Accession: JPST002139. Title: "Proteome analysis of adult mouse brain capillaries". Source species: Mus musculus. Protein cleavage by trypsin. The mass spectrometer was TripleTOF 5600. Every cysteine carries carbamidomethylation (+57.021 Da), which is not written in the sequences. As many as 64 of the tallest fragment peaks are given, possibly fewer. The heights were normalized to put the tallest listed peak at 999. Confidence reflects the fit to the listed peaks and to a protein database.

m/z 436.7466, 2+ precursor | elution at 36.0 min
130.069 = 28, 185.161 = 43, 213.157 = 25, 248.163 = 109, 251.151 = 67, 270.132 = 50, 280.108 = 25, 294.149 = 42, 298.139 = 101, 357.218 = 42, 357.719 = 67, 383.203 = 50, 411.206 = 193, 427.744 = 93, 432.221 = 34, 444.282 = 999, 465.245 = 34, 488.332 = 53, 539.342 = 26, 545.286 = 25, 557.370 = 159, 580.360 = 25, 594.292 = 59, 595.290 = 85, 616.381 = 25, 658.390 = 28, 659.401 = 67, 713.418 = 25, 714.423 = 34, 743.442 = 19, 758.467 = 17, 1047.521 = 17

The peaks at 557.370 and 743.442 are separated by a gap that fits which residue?
Gap 186.072: tryptophan (W), residue mass 186.079.

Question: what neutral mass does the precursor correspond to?
Evaluating 2 × (m/z − 1.00728) gives 871.479 Da.

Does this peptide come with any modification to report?
No, none.

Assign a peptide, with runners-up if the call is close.
EWIPVTK (confidence 98%)

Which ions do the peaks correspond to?
444.282: y4; 411.206: b3-H2O; 557.370: y5; 248.163: y2; 427.744: precursor-H2O++; 743.442: y6